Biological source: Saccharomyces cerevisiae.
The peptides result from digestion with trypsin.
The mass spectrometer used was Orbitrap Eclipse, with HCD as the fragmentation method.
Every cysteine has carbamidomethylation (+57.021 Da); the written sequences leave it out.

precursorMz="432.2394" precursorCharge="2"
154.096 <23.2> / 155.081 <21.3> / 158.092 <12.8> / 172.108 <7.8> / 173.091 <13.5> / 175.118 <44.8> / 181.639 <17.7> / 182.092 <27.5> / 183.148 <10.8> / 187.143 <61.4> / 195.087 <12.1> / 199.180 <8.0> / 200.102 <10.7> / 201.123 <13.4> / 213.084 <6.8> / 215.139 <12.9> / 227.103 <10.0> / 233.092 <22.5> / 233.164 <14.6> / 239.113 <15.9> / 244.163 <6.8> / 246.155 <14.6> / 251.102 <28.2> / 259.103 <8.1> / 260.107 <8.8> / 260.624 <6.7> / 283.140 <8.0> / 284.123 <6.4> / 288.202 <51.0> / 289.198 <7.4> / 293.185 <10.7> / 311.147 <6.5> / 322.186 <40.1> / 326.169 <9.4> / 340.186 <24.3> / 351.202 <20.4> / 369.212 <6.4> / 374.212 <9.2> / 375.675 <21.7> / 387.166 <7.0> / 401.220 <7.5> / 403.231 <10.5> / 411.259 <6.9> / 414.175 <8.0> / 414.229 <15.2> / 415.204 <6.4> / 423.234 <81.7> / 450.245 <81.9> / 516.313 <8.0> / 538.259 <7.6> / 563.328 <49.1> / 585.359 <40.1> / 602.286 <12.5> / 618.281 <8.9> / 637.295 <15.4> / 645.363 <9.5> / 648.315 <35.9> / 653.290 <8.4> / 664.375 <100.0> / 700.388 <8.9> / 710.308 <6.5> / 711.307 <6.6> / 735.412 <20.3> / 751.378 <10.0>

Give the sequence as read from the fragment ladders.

The precursor has m/z 432.2394 and charge 2+, which gives a neutral mass of 862.464 Da.

Series: y; read from: C-terminus; start: water plus a proton (19.018):
y1 175.118: +156.100 = R
y2 322.186: +147.068 = F
y3 450.245: +128.059 = Q
y4 563.328: +113.083 = L/I
y5 664.375: +101.047 = T
y6 735.412: +71.037 = A
Subtract the last y ion from the whole peptide (MH+): 128.06 = Q

b series, N-terminal residue first, counted from a proton (1.007):
b2 200.102: +199.095 = tentatively A + Q, order unknown
b4 414.229: +214.127 = tentatively L/I + T, order unknown
Gap between the last b ion and the whole peptide (MH+, less water): 431.23 = a gap of unknown composition

The spectrum matches QATLQFR, whose calculated mass is 862.466 Da. Telling L from I takes more than these masses.

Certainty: 0.99
Fragment annotation:
y1	175.118
y2	322.186
y3	450.245
y4	563.328
y5	664.375
y6	735.412
b2	200.102
b4	414.229
y1-NH3	158.092
b2-H2O	182.092
b3-H2O	283.140
b3-NH3	284.123
a2	172.108
parent-H2O++	423.234
internal-AT-H2O	155.081
internal-AT	173.091
internal-TL-CO	187.143
internal-TL	215.139